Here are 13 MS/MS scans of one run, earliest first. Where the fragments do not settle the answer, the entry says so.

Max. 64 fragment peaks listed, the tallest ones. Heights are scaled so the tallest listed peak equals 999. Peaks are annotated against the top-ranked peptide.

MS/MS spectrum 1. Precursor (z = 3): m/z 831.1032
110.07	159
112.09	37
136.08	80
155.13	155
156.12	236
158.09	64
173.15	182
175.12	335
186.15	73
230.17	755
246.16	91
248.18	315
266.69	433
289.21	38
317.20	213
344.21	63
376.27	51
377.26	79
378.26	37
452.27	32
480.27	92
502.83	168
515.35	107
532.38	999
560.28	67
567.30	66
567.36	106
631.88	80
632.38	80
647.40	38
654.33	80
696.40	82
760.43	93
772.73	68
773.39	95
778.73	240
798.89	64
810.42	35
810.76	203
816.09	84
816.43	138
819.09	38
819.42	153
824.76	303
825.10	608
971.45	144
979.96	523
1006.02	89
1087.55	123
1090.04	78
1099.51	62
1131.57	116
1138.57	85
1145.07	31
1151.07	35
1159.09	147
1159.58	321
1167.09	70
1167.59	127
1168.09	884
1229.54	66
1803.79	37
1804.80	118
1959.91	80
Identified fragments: 175.12 = y1; 532.38 = y2; 266.69 = y2^2; 647.40 = y3; 502.83 = y4^2; 567.36 = y5^2; 760.43 = y8^2; 1006.02 = y13^2; 1087.55 = y14^2; 317.20 = b1; 480.27 = b2; 567.30 = b3; 654.33 = b4; 971.45 = b7; 1229.54 = b9; 979.96 = b13^2; 158.09 = y1-NH3; 515.35 = y2-NH3; 289.21 = a1; 452.27 = a2; 824.76 = parent-H2O^3; 825.10 = parent-NH3^3; 112.09 = immonium R-NH3; 136.08 = immonium Y; 230.17 = intact tag
Shortlist:
- (+229.16)-SYSSTTN(+0.98)EEQEK(+229.16)DK(+229.16)R selected as M+1 (prob. 0.60)
- (+229.16)-SYSSTTNEEQ(+0.98)EK(+229.16)DK(+229.16)R selected as M+1 (prob. 0.30)

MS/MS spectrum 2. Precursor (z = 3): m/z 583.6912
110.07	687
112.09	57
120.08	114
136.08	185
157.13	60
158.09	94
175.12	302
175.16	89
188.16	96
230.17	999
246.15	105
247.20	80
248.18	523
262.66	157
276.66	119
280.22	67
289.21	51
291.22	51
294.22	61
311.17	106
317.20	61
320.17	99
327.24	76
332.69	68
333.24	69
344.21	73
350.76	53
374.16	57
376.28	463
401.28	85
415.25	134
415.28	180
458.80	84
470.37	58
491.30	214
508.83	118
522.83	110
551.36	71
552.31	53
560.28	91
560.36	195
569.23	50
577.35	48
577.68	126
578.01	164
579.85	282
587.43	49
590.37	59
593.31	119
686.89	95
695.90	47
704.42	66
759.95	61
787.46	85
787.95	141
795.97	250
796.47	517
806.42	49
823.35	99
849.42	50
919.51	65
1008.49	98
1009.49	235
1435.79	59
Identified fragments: 376.28 = y1; 491.30 = y2; 246.15 = y2^2; 590.37 = y3; 704.42 = y4; 919.51 = y6; 587.43 = b1; 294.22 = b1^2; 350.76 = b2^2; 415.28 = b3^2; 458.80 = b4^2; 522.83 = b5^2; 579.85 = b6^2; 686.89 = b8^2; 577.35 = parent-H2O^3; 577.68 = parent-NH3^3; 230.17 = intact tag; 578.01 = parent-NH3^3 iso1
Shortlist:
- (+229.16)-K(+229.16)LESQNVDK(+229.16) selected as M+1 (prob. 0.99)

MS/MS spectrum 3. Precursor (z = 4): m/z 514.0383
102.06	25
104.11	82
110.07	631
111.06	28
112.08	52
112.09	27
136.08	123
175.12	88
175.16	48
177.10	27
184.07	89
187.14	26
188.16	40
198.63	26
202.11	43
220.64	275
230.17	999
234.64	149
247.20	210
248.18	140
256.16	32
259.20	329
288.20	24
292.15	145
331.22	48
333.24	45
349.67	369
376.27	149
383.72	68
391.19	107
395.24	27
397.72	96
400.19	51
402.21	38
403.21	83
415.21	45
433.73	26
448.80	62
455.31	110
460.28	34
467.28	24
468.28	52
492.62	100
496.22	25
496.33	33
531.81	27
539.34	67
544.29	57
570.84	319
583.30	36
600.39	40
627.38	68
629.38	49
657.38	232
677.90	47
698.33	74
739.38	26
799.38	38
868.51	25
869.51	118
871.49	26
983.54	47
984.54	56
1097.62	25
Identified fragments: 376.27 = y1; 539.34 = y2; 448.80 = y3^2; 570.84 = y5^2; 627.38 = y6^2; 677.90 = y7^2; 331.22 = b1; 468.28 = b2; 234.64 = b2^2; 583.30 = b3; 292.15 = b3^2; 698.33 = b4; 349.67 = b4^2; 799.38 = b5; 400.19 = b5^2; 391.19 = b5-H2O^2; 102.06 = immonium E; 110.07 = immonium H; 136.08 = immonium Y; 230.17 = intact tag
Shortlist:
- (+229.16)-THDDTIDEK(+229.16)YK(+229.16) selected as M+1 (prob. 0.99)

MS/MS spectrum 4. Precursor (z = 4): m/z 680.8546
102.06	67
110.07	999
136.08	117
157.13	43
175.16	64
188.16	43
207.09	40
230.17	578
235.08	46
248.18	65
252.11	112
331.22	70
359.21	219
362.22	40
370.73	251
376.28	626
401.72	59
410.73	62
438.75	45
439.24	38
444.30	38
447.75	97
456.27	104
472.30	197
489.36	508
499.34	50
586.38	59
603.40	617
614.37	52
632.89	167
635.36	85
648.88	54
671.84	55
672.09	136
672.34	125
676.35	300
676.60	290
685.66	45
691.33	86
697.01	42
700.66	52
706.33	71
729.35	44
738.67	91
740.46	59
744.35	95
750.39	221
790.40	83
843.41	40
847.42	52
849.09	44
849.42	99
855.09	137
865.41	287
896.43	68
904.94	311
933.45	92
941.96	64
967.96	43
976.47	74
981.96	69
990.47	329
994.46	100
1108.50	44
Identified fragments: 376.28 = y1; 489.36 = y2; 603.40 = y3; 740.46 = y4; 370.73 = y4^2; 456.27 = y6^2; 359.21 = b1; 472.30 = b2; 635.36 = b3; 750.39 = b4; 865.41 = b5; 994.46 = b6; 1108.50 = b7; 790.40 = b9^2; 847.42 = b10^2; 904.94 = b11^2; 933.45 = b12^2; 990.47 = b13^2; 706.33 = b14^3; 744.35 = b15^3; 586.38 = y3-NH3; 362.22 = y4-NH3^2; 447.75 = y6-NH3^2; 896.43 = b11-NH3^2; 981.96 = b13-NH3^2; 331.22 = a1; 444.30 = a2; 676.35 = parent-NH3^4; 252.11 = int NH; 102.06 = immonium E; 110.07 = immonium H; 136.08 = immonium Y; 230.17 = intact tag; 676.60 = parent-NH3^4 iso1
Shortlist:
- (+229.16)-EIYDDENNK(+229.16)NDGNHNIK(+229.16) selected as M+1 (prob. 0.99)

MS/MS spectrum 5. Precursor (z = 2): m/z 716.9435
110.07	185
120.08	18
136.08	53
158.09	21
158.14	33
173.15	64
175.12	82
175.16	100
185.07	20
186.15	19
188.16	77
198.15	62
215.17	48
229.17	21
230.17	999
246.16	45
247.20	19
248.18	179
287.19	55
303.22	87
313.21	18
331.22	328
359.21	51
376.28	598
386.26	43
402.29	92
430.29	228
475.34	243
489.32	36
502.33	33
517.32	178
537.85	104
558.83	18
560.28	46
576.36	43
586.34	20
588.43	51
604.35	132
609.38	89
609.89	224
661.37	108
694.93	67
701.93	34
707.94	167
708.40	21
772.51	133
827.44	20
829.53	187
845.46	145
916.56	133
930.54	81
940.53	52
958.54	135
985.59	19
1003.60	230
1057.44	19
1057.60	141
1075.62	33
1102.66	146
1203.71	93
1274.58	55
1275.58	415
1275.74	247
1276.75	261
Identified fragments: 376.28 = y1; 475.34 = y2; 588.43 = y3; 772.51 = y5; 829.53 = y6; 916.56 = y7; 1003.60 = y8; 1102.66 = y9; 331.22 = b1; 430.29 = b2; 517.32 = b3; 604.35 = b4; 661.37 = b5; 845.46 = b7; 958.54 = b8; 1057.60 = b9; 985.59 = y8-H2O; 586.34 = b4-H2O; 827.44 = b7-H2O; 940.53 = b8-H2O; 303.22 = a1; 402.29 = a2; 489.32 = a3; 576.36 = a4; 930.54 = a8; 707.94 = parent-H2O^2; 230.17 = intact tag
Shortlist:
- (+229.16)-TVSSGPSIVK(+229.16) (prob. 0.99)

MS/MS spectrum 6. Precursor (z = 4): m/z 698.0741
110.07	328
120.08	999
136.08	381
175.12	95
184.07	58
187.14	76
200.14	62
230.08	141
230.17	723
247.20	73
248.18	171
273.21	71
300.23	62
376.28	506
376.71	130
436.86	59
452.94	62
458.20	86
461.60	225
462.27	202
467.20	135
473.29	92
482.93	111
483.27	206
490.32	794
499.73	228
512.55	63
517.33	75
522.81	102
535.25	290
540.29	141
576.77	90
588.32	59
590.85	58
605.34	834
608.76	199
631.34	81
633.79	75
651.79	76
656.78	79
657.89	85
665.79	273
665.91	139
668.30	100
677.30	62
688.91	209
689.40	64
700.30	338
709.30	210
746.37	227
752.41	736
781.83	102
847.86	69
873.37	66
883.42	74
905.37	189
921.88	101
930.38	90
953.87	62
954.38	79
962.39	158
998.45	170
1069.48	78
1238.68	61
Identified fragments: 376.28 = y1; 490.32 = y2; 605.34 = y3; 752.41 = y4; 376.71 = y4^2; 631.34 = b3; 746.37 = b4; 883.42 = b5; 998.45 = b6; 499.73 = b6^2; 1069.48 = b7; 535.25 = b7^2; 608.76 = b8^2; 665.79 = b9^2; 709.30 = b10^2; 847.86 = b12^2; 905.37 = b13^2; 962.39 = b14^2; 473.29 = y2-NH3; 588.32 = y3-NH3; 656.78 = b9-H2O^2; 700.30 = b10-H2O^2; 781.83 = b11-H2O^2; 953.87 = b14-NH3^2; 230.08 = int ND; 110.07 = immonium H; 120.08 = immonium F; 136.08 = immonium Y; 230.17 = intact tag; 954.38 = b14-NH3^2 iso1
Shortlist:
- (+229.16)-YTHDHDAM(+15.99)NSYNDNIFN(+0.98)NK(+229.16) selected as M+1 (prob. 0.90)

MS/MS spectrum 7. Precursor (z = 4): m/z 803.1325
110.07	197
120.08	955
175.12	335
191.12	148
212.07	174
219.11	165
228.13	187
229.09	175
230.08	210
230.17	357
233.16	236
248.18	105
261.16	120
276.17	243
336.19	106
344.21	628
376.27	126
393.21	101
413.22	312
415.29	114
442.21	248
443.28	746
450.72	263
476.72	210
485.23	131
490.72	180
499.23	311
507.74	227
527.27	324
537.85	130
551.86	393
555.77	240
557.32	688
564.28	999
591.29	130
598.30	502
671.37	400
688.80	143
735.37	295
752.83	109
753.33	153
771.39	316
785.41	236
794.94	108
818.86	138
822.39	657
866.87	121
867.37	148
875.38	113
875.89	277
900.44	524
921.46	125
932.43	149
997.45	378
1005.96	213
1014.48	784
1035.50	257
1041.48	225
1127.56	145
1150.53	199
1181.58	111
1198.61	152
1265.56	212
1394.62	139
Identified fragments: 175.12 = y1; 276.17 = y2; 413.22 = y3; 527.27 = y4; 598.30 = y5; 735.37 = y6; 822.39 = y7; 921.46 = y8; 1035.50 = y9; 1150.53 = y10; 1265.56 = y11; 818.86 = y14^2; 875.89 = y15^2; 932.43 = y16^2; 1005.96 = y17^2; 1041.48 = y18^2; 344.21 = b1; 443.28 = b2; 557.32 = b3; 671.37 = b4; 785.41 = b5; 900.44 = b6; 1014.48 = b7; 1127.56 = b8; 1198.61 = b9; 688.80 = y12-NH3^2; 752.83 = y13-NH3^2; 866.87 = y15-H2O^2; 867.37 = y15-NH3^2; 997.45 = b7-NH3; 1181.58 = b9-NH3; 415.29 = a2; 191.12 = int AF-CO; 219.11 = int AF; 228.13 = int NL; 229.09 = int NN; 230.08 = int ND; 233.16 = int FL-CO; 261.16 = int FL; 110.07 = immonium H; 120.08 = immonium F; 230.17 = intact tag; 753.33 = y13-NH3^2 iso1
Shortlist:
- (+229.16)-NVNNNDNLAFLNN(+0.98)QQDDNVSHANHTR selected as M+1 (prob. 0.40)
- (+229.16)-NVNNNDNLAFLNNQQ(+0.98)DDNVSHANHTR selected as M+1 (prob. 0.25)
- (+229.16)-NVNNNDNLAFLN(+0.98)NQQDDNVSHANHTR selected as M+1 (prob. 0.10)
- (+229.16)-NVNNNDNLAFLNNQ(+0.98)QDDNVSHANHTR selected as M+1 (prob. 0.10)

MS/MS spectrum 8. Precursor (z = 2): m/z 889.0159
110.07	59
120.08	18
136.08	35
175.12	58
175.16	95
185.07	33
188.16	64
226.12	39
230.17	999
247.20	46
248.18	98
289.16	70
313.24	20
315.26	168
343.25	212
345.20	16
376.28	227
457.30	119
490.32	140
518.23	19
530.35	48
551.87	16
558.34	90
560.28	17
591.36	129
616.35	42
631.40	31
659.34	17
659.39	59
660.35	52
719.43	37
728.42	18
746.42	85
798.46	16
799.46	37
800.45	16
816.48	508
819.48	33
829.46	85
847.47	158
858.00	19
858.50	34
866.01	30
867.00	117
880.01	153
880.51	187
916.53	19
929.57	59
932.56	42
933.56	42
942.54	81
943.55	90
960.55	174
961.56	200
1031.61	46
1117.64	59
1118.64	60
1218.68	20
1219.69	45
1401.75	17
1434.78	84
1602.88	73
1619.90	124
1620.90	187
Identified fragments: 376.28 = y1; 490.32 = y2; 591.36 = y3; 719.43 = y4; 816.48 = y5; 929.57 = y6; 1117.64 = y8; 1218.68 = y9; 343.25 = b1; 457.30 = b2; 558.34 = b3; 659.39 = b4; 746.42 = b5; 847.47 = b6; 960.55 = b7; 798.46 = y5-H2O; 728.42 = b5-H2O; 829.46 = b6-H2O; 942.54 = b7-H2O; 315.26 = a1; 530.35 = a3; 631.40 = a4; 819.48 = a6; 932.56 = a7; 226.12 = int PQ; 230.17 = intact tag; 933.56 = a7 iso1; 943.55 = b7-H2O iso1; 961.56 = b7 iso1; 1118.64 = y8 iso1; 1219.69 = y9 iso1
Shortlist:
- (+229.16)-INTTSTLPQTNK(+229.16) selected as M+1 (prob. 0.99)

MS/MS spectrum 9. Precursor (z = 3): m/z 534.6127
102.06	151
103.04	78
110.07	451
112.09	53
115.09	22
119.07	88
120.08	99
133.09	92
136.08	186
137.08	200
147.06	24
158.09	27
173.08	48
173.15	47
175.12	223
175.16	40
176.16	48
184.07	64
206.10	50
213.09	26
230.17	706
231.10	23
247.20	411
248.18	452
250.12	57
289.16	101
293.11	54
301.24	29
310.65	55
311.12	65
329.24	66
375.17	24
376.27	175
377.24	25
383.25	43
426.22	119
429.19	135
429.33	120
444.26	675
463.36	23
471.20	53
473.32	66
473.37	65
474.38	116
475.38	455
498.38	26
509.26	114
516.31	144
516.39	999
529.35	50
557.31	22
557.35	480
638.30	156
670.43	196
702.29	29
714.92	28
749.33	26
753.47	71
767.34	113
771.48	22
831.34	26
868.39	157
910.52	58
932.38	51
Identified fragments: 175.12 = y1; 289.16 = y2; 426.22 = y3; 702.29 = y5; 831.34 = y6; 932.38 = y7; 329.24 = b1; 444.26 = b2; 557.35 = b3; 670.43 = b4; 771.48 = b5; 158.09 = y1-NH3; 509.26 = y4-CH4SO; 638.30 = y5-CH4SO; 767.34 = y6-CH4SO; 868.39 = y7-CH4SO; 753.47 = b5-H2O; 301.24 = a1; 529.35 = a3; 102.06 = immonium E; 110.07 = immonium H; 112.09 = immonium R-NH3; 230.17 = intact tag
Shortlist:
- (+229.16)-VDILTQ(+0.98)EM(+15.99)HNR (prob. 0.90)

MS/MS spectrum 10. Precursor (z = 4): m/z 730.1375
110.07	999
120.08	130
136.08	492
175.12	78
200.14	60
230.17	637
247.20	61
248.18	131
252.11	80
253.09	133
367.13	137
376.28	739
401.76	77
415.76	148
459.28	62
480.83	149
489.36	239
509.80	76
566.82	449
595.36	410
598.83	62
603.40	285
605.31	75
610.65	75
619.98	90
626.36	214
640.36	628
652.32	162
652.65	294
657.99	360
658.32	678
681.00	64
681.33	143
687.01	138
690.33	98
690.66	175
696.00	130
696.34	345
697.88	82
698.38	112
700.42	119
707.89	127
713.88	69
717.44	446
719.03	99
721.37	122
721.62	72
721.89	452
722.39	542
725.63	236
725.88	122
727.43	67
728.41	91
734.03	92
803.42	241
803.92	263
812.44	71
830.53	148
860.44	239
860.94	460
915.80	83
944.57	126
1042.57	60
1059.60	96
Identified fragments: 376.28 = y1; 489.36 = y2; 603.40 = y3; 717.44 = y4; 944.57 = y6; 1059.60 = y7; 598.83 = y8^2; 415.76 = b3^2; 459.28 = b4^2; 509.80 = b5^2; 566.82 = b6^2; 640.36 = b7^2; 721.89 = b8^2; 803.42 = b9^2; 860.44 = b10^2; 657.99 = b12^3; 696.00 = b13^3; 700.42 = y4-NH3; 1042.57 = y7-NH3; 252.11 = int NH; 253.09 = int HD; 367.13 = int NHD; 110.07 = immonium H; 120.08 = immonium F; 136.08 = immonium Y; 230.17 = intact tag; 658.32 = b12^3 iso1; 696.34 = b13^3 iso1; 722.39 = b8^2 iso1; 803.92 = b9^2 iso1; 860.94 = b10^2 iso1
Shortlist:
- (+229.16)-K(+229.16)NESTNFYYNHDNINNIK(+229.16) selected as M+2 (prob. 0.80)
- (+229.16)-K(+229.16)NESTNFYYN(+0.98)HDNINNIK(+229.16) selected as M+1 (prob. 0.20)

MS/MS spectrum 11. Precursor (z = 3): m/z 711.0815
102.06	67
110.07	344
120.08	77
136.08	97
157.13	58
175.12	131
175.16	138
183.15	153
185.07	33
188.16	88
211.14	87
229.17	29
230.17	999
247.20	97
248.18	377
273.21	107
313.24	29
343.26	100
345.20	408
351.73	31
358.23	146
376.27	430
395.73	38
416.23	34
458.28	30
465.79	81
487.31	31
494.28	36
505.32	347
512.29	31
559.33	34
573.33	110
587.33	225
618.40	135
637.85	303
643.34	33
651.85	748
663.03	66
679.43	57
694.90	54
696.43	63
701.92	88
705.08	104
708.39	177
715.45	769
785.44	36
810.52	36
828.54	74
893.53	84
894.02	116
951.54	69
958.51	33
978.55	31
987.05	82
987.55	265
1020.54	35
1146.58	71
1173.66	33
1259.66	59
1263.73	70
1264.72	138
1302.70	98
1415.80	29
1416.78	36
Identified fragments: 376.27 = y1; 505.32 = y2; 618.40 = y3; 715.45 = y4; 358.23 = y4^2; 828.54 = y5; 893.53 = y11^2; 345.20 = b1; 351.73 = b2^2; 465.79 = b4^2; 1173.66 = b6; 587.33 = b6^2; 1302.70 = b7; 651.85 = b7^2; 708.39 = b8^2; 487.31 = y2-H2O; 810.52 = y5-H2O; 643.34 = b7-NH3^2; 705.08 = parent-NH3^3; 183.15 = int IP-CO; 211.14 = int IP; 102.06 = immonium E; 230.17 = intact tag; 894.02 = y11^2 iso1
Shortlist:
- (+229.16)-N(+0.98)K(+229.16)VENEEIPIEK(+229.16) selected as M+1 (prob. 0.90)

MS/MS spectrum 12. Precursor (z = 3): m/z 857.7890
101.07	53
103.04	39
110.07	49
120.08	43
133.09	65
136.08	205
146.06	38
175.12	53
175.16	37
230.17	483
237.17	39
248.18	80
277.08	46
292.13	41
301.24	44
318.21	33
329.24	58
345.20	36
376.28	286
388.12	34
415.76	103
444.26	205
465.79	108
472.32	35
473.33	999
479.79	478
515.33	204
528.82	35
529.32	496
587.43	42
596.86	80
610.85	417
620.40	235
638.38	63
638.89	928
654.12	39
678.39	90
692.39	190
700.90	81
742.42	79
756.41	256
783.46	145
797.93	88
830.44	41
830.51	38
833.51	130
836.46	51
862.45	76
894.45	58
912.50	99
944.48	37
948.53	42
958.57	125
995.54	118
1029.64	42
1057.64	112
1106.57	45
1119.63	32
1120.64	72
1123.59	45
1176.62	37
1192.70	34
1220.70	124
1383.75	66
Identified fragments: 376.28 = y1; 473.33 = y2; 237.17 = y2^2; 620.40 = y3; 783.46 = y4; 912.50 = y5; 587.43 = b1; 830.51 = b3; 415.76 = b3^2; 958.57 = b4; 479.79 = b4^2; 1057.64 = b5; 529.32 = b5^2; 1220.70 = b6; 610.85 = b6^2; 1383.75 = b7; 692.39 = b7^2; 756.41 = b8^2; 894.45 = b10^2; 995.54 = y6-CH4SO; 1123.59 = y7-CH4SO; 1029.64 = a5; 277.08 = int M(+15.99)E; 292.13 = int YQ; 101.07 = immonium Q; 120.08 = immonium F; 136.08 = immonium Y; 230.17 = intact tag
Shortlist:
- (+229.16)-K(+229.16)NEQVYYQM(+15.99)EYFPK(+229.16) selected as M+1 (prob. 0.99)

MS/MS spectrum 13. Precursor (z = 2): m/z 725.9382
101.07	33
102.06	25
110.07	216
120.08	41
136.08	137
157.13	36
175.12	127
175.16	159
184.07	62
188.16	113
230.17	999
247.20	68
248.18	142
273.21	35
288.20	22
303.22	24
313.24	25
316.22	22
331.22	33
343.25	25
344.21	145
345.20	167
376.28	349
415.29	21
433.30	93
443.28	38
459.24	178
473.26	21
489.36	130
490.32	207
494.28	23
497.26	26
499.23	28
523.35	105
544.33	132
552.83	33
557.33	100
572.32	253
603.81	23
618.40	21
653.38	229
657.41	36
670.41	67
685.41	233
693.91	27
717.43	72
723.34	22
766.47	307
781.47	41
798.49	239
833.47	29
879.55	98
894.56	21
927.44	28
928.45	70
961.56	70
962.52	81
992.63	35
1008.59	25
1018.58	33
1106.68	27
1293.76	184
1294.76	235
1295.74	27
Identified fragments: 376.28 = y1; 433.30 = y2; 490.32 = y3; 653.38 = y4; 766.47 = y5; 879.55 = y6; 992.63 = y7; 1106.68 = y8; 345.20 = b1; 459.24 = b2; 572.32 = b3; 685.41 = b4; 798.49 = b5; 961.56 = b6; 1018.58 = b7; 415.29 = y2-H2O; 781.47 = b5-NH3; 544.33 = a3; 657.41 = a4; 717.43 = parent-NH3^2; 136.08 = immonium Y; 230.17 = intact tag
Shortlist:
- (+229.16)-N(+0.98)NLILYGGK(+229.16) (prob. 0.85)
- (+229.16)-NN(+0.98)LILYGGK(+229.16) (prob. 0.15)

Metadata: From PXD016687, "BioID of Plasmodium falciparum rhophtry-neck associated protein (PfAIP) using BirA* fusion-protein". Sample organism: Plasmodium falciparum. Sample details: material: schizont-infected erythrocytes; genotype: PfAIP-2xFKBP-GFP with mCherry-FRB-BirA* ligase; extract: streptavidin enrichment of biotinylated proteins; method: TMT labelling, nanoLC-MS/MS Q Exactive Plus, positive DDA; mixed samples: rapalog-treated and untreated. Enzyme: trypsin.